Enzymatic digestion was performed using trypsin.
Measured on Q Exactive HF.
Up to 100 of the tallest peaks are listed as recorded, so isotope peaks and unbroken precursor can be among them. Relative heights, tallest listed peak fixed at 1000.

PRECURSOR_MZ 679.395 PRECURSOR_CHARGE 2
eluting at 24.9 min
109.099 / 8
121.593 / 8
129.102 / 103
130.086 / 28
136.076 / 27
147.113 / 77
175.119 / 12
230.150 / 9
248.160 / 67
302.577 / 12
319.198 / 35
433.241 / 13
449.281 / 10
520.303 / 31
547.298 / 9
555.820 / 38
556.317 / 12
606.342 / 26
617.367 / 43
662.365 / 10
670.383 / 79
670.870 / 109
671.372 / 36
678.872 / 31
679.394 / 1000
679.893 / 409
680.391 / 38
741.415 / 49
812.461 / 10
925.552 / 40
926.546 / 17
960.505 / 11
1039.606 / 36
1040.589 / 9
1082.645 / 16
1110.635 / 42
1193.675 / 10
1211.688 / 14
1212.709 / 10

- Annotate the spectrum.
  147.113 (y1 +K); 248.160 (y2 +T); 319.198 (y3 +A); 433.241 (y4 +N); 617.367 (y6 +AL); 960.505 (y9 +VED); 741.415 (b6); 812.461 (b7 +A); 925.552 (b8 +L); 1039.606 (b9 +N); 520.303 (b9 2+); 1110.635 (b10 +A); 555.820 (b10 2+); 1211.688 (b11 +T); 606.342 (b11 2+); 129.102 (y1-H2O); 130.086 (y1-NH3); 230.150 (y2-H2O); 547.298 (b10-NH3 2+); 1193.675 (b11-H2O); 1082.645 (a10); 670.383 (prec-H2O 2+); 670.870 (prec-NH3 2+); 679.394 (prec 2+); 671.372 (prec-NH3 2+ isotope); 679.893 (prec 2+ isotope); 680.391 (prec 2+ 2nd isotope)

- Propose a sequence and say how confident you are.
  KLRVEDALNATK
Confidence: confident

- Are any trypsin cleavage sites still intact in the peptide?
  After K1 and R3; 2 in total.

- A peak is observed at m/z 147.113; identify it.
  m/z 147.113 represents y1, namely the last residue (K), charge 1+.

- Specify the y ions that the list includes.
  y1, y2, y3, y4, y6 and y9.

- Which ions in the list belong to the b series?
  b6, b7, b8, b9, b10 and b11.